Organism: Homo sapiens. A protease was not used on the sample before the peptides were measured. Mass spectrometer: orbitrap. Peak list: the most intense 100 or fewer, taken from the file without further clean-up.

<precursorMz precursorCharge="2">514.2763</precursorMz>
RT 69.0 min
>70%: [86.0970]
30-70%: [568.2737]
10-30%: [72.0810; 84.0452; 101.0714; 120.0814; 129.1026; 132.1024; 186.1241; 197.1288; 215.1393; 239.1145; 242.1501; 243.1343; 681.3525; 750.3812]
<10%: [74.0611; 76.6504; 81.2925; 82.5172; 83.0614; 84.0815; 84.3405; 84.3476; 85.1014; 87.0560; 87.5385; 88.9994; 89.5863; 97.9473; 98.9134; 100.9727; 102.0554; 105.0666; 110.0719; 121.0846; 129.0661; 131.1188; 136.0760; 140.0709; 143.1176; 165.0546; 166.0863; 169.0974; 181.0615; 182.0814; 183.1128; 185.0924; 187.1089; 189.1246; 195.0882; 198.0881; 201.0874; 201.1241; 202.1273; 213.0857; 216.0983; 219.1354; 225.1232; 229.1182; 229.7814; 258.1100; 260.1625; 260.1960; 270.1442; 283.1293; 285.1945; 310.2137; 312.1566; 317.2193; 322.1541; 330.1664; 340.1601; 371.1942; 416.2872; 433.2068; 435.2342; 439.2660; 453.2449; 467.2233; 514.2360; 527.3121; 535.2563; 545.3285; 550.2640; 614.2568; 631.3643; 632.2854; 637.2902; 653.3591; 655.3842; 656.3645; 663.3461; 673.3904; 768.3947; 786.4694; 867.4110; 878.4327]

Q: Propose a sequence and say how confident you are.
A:
1) THTLDISQL, probability 0.99

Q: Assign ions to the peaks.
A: Imm-L/I (86.10), b5 (568.27), internal TL (215.14), y1 (132.10), Imm-Q (101.07), y2-NH3 (243.13), Imm-Q-NH3 (84.05), b2 (239.11), y2-H2O (242.15), b6 (681.35), internal TL-H2O (197.13), b7-H2O (750.38), internal IS (201.12), b5-H2O (550.26), y3-NH3 (330.17), internal SQ (216.10), b3 (340.16), Imm-H (110.07), b6-H2O (663.35), internal IS-H2O (183.11), b4 (453.24), a6 (653.36), b7 (768.39), y2 (260.16), b3-H2O (322.15), internal SQ-H2O (198.09), b4-H2O (435.23), internal LD (229.12), internal HTLD (467.22), b8-H2O (878.43), a1 (74.06), internal IS isotope (202.13)